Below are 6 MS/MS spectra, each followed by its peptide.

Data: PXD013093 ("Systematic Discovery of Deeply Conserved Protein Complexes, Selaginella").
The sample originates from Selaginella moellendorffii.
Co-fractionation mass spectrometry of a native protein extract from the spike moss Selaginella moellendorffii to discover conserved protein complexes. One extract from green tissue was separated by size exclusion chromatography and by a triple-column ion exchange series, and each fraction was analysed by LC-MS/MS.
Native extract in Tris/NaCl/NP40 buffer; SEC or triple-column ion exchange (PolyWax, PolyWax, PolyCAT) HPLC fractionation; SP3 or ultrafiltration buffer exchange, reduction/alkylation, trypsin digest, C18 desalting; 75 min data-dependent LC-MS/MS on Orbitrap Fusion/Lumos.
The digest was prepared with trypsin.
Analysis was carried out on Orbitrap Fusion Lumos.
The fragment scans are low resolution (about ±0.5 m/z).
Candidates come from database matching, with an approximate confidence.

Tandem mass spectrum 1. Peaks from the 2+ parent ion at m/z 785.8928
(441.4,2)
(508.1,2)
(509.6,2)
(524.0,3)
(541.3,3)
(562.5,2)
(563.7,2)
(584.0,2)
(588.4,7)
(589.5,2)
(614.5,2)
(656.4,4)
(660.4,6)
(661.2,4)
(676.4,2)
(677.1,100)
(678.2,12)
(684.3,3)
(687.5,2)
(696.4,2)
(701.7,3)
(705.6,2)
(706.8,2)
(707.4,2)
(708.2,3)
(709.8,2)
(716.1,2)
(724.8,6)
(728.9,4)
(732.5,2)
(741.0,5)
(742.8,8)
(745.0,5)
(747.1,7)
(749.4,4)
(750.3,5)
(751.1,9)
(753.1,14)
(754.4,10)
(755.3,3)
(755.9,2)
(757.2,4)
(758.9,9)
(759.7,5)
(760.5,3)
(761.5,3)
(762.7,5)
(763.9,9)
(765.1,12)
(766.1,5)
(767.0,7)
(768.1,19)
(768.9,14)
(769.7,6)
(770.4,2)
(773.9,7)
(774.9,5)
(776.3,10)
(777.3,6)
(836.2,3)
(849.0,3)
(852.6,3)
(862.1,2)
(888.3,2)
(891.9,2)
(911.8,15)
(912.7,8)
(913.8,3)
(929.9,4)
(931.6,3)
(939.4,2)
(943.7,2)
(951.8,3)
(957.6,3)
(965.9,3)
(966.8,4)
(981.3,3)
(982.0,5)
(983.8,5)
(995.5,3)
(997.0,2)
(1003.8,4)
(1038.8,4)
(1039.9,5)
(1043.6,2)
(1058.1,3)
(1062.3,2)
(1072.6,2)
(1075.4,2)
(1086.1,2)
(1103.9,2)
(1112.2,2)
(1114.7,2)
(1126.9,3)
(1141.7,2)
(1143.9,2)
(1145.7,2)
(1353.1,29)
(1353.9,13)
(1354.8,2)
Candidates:
* AM[+15.9949]PESQPLITGDPAK (confidence 99%)
Chemical formula: C67H111N17O24S | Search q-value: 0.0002 | Order taken from the database: A1-M2, P3-E4, P7-L8, T10-K15
Peaks accounted for: 588.4 (y6); 589.5 (y6 iso1); 660.4 (b6); 677.1 (y13^2); 701.7 (y7); 852.6 (b8-H2O); 911.8 (y9); 912.7 (y9 iso1); 983.8 (b9); 1039.9 (y10); 1126.9 (y11); 1353.1 (y13)

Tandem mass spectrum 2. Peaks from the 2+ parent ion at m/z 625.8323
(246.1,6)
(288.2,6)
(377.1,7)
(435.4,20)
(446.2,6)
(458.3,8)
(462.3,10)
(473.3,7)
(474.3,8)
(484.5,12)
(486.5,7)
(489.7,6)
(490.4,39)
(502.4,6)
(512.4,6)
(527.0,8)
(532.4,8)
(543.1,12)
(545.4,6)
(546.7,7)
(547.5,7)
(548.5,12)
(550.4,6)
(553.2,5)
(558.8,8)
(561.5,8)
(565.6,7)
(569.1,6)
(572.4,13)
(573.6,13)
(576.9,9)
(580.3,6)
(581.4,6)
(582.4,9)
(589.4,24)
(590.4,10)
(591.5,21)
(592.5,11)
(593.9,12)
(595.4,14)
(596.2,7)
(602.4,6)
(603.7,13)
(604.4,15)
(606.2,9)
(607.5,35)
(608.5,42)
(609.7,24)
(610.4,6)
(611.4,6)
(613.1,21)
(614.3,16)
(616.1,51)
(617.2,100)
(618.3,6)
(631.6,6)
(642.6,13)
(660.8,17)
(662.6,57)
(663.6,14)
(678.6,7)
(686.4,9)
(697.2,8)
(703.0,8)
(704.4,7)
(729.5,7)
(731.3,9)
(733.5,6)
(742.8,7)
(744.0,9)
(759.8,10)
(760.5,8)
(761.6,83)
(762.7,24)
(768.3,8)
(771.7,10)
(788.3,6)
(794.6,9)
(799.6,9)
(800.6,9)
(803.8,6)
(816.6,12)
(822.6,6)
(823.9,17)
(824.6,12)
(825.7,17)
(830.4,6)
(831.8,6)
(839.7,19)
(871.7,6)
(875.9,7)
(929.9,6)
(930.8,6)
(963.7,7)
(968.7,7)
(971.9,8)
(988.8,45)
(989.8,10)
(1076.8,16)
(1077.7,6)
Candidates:
* DM[+15.9949]NLVNLFLR (confidence 99%)
Chemical formula: C55H91N15O16S | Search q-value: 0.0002 | Order taken from the database: D1-M2, N3-L4
Peaks accounted for: 435.4 (y3); 462.3 (a4); 473.3 (b4-NH3); 490.4 (b4); 548.5 (y4); 572.4 (b5-NH3); 589.4 (b5); 590.4 (b5 iso1); 617.2 (prec-H2O^2); 662.6 (y5); 663.6 (y5 iso1); 686.4 (b6-NH3); 761.6 (y6); 762.7 (y6 iso1); 799.6 (b7-NH3); 816.6 (b7); 963.7 (b8); 988.8 (y8); 989.8 (y8 iso1); 1076.8 (b9); 1077.7 (b9 iso1)

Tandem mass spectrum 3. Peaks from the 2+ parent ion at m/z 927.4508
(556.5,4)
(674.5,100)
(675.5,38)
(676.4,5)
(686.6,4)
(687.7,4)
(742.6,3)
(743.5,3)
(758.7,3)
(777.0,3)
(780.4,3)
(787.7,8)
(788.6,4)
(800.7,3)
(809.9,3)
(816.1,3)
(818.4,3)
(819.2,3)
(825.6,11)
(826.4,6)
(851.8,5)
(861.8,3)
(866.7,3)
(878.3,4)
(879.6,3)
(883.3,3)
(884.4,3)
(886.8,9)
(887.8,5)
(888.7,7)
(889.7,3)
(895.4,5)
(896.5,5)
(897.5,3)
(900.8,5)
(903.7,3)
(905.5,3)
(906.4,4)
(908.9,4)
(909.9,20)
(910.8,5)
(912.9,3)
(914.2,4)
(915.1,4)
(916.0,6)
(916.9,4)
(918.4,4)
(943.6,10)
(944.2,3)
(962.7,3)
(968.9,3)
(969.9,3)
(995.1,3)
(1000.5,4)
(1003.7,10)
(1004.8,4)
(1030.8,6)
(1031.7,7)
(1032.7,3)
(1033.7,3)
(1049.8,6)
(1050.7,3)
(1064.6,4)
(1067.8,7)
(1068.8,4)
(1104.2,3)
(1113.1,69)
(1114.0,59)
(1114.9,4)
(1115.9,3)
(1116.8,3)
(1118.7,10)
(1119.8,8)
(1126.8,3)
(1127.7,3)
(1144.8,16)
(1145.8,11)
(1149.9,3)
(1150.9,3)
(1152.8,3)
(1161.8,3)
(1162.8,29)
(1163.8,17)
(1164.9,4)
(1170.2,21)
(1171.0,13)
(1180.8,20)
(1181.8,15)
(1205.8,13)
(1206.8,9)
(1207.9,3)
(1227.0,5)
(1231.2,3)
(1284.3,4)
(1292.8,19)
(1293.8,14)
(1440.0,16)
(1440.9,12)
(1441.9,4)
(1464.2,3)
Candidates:
* LSTIFSSDDTLPWTDR (confidence 99%)
Chemical formula: C82H124N20O29 | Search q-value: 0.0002 | Order taken from the database: L1-I4, P12-R16
Peaks accounted for: 674.5 (y5); 675.5 (y5 iso1); 787.7 (y6); 788.6 (y6 iso1); 888.7 (y7); 889.7 (y7 iso1); 1003.7 (y8); 1004.8 (y8 iso1); 1049.8 (b10-H2O); 1050.7 (b10-H2O iso1); 1118.7 (y9); 1119.8 (y9 iso1); 1162.8 (b11-H2O); 1163.8 (b11-H2O iso1); 1180.8 (b11); 1181.8 (b11 iso1); 1205.8 (y10); 1206.8 (y10 iso1); 1292.8 (y11); 1293.8 (y11 iso1); 1440.0 (y12); 1440.9 (y12 iso1)

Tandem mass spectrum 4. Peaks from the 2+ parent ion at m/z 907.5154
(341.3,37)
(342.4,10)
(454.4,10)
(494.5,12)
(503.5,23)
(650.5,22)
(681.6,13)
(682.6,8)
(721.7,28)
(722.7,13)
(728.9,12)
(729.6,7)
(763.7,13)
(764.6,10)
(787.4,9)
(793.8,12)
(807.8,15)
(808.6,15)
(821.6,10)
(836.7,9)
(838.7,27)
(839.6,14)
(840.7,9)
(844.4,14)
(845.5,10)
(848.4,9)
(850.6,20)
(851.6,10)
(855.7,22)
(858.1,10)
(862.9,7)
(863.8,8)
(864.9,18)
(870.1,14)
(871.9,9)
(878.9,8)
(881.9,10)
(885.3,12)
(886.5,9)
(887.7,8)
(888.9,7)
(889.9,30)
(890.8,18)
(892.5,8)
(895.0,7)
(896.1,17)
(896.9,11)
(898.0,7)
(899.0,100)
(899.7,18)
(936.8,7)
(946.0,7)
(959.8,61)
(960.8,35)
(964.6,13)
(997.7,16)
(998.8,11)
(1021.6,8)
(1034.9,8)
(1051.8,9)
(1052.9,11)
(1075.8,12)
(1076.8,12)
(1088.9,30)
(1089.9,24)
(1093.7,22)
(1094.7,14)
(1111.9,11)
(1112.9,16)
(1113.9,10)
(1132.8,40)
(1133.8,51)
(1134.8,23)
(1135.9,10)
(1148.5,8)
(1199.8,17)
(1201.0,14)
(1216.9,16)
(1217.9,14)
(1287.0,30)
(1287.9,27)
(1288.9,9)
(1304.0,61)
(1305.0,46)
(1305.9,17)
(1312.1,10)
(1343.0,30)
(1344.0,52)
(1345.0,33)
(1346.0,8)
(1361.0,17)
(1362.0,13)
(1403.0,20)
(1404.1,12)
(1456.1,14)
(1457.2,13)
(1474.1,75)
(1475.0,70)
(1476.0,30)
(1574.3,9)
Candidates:
* QIGLVSQEPVLFGASIR (confidence 99%)
Chemical formula: C82H136N22O24 | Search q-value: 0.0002 | Order taken from the database: Q1-I2, G3-L4, G13-R17
Peaks accounted for: 494.5 (b5-NH3); 503.5 (y5); 650.5 (y6); 763.7 (y7); 787.4 (y15^2); 838.7 (b8-NH3); 839.6 (b8-NH3 iso1); 855.7 (b8); 862.9 (y8); 899.0 (prec-H2O^2); 959.8 (y9); 960.8 (y9 iso1); 1034.9 (b10-NH3); 1051.8 (b10); 1088.9 (y10); 1089.9 (y10 iso1); 1199.8 (y11-NH3); 1201.0 (y11-NH3 iso1); 1216.9 (y11); 1217.9 (y11 iso1); 1304.0 (y12); 1305.0 (y12 iso1); 1312.1 (b12); 1403.0 (y13); 1404.1 (y13 iso1)

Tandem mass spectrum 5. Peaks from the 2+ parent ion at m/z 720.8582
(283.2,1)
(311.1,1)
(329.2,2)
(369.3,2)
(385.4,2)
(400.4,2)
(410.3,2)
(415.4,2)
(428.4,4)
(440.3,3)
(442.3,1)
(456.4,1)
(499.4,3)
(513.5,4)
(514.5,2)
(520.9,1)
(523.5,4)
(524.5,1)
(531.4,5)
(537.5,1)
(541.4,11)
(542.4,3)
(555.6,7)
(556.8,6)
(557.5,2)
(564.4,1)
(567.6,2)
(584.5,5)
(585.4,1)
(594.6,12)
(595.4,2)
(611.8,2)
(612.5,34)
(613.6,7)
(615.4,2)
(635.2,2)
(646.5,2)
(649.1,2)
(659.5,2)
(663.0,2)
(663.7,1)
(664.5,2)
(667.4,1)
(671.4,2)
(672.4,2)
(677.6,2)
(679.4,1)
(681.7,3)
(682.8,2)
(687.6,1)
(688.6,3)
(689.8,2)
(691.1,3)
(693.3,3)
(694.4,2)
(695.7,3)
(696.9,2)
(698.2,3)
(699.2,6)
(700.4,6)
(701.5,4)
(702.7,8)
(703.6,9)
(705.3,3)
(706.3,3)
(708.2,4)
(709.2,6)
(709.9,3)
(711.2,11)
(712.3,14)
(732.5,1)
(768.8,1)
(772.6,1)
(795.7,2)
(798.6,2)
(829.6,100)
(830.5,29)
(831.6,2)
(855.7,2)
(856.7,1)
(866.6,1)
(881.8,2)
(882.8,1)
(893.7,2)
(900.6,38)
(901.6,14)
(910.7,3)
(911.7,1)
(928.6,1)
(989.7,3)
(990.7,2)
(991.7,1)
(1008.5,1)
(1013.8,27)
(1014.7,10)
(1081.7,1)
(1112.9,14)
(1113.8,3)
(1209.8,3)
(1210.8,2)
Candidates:
* GDGVVLAPSNPSDGR (confidence 99%)
Chemical formula: C59H97N19O23 | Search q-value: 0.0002 | Order taken from the database: G1-D2, G3-V4, P8-N10, P11-D13, G14-R15
Peaks accounted for: 428.4 (b5); 523.5 (b6-H2O); 524.5 (b6-H2O iso1); 531.4 (y5); 541.4 (b6); 542.4 (b6 iso1); 584.5 (a7); 594.6 (b7-H2O); 595.4 (b7-H2O iso1); 612.5 (b7); 613.6 (b7 iso1); 635.2 (y13^2); 712.3 (prec-H2O^2); 829.6 (y8); 830.5 (y8 iso1); 900.6 (y9); 901.6 (y9 iso1); 910.7 (b10); 911.7 (b10 iso1); 989.7 (b11-H2O); 1013.8 (y10); 1014.7 (y10 iso1); 1112.9 (y11); 1113.8 (y11 iso1); 1209.8 (b13); 1210.8 (b13 iso1)

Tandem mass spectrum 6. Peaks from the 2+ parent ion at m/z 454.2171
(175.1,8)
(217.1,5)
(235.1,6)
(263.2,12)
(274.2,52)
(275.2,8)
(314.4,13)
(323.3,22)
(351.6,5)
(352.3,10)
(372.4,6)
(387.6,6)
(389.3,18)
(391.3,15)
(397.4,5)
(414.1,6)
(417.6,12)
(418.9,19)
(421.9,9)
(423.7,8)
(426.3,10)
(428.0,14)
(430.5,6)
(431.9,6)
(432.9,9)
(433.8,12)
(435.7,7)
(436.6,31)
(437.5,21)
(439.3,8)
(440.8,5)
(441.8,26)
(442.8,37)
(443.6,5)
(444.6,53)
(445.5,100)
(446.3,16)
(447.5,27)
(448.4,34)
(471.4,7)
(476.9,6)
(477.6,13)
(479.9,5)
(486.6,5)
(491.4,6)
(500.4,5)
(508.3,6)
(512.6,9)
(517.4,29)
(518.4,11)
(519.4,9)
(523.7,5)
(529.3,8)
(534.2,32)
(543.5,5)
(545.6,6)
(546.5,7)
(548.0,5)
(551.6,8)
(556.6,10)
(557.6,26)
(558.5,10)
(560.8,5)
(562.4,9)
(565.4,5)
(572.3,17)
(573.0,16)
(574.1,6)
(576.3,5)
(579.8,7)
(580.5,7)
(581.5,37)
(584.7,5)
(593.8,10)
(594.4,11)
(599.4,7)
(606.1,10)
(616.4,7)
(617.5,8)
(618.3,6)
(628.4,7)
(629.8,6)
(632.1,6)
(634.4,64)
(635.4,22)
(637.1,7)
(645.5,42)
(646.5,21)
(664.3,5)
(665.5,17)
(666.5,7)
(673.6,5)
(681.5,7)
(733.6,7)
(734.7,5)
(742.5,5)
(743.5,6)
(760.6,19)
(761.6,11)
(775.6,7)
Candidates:
* FDQQDVR (confidence 99%)
Chemical formula: C38H58N12O14 | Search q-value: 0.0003 | Order taken from the database: none
Peaks accounted for: 175.1 (y1); 263.2 (b2); 274.2 (y2); 323.3 (y5^2); 389.3 (y3); 391.3 (b3); 445.5 (prec-H2O^2); 500.4 (y4-NH3); 517.4 (y4); 518.4 (y4 iso1); 616.4 (b5-H2O); 628.4 (y5-NH3); 634.4 (b5); 635.4 (b5 iso1); 645.5 (y5); 646.5 (y5 iso1); 742.5 (y6-H2O); 743.5 (y6-NH3); 760.6 (y6); 761.6 (y6 iso1)